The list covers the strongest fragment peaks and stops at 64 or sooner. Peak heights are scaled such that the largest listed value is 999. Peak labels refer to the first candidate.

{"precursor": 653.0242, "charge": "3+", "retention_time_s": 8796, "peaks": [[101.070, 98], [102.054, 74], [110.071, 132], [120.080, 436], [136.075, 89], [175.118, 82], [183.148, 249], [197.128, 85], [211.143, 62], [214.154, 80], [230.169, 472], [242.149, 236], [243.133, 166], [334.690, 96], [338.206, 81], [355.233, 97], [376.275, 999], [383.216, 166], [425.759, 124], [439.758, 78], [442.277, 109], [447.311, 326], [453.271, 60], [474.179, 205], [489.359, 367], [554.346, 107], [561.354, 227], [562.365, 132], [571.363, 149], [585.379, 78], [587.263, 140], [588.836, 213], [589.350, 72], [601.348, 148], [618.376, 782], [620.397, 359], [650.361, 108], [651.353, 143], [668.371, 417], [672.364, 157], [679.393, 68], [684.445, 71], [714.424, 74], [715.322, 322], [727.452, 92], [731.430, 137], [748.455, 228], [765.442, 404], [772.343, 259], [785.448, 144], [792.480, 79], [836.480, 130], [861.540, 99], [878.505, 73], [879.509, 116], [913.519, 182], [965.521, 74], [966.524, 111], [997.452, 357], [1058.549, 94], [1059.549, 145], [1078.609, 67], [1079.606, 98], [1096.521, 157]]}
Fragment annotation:
mz,ion
101.070,Q immonium
110.071,H immonium
136.075,Y immonium
230.169,tag ion
376.275,y1
474.179,b3
489.359,y2
587.263,b4
620.397,y3
715.322,b5
731.430,y4-NH3
748.455,y4
772.343,b6
861.540,y5
997.452,b8
1096.521,b9
Top hit: (ac)-MYHLQGPQVLQMLK(tmt)
Confidence: 0.99
PTMs: acetylation on the N-terminus and a TMT 6/10/11-plex tag on K14; Monoisotopic mass: 1956.0528 Da; Cleavages seen: 10 of 13; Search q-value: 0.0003; From protein: Glycine N-acyltransferase-like protein (GLYAT, A0ABI7YFY7); Residues: 1-14; Protein's organism: Felis catus; Observed mass: 1956.051 Da; Order not fixed by the main ion series: M1-H3, P7-Q8

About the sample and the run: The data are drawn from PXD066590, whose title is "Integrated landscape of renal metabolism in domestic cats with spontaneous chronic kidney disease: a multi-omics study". The sample material stems from Felis catus. The sample: material: kidney cortex. For digestion, trypsin was used. The peptides were measured on Orbitrap Fusion Lumos.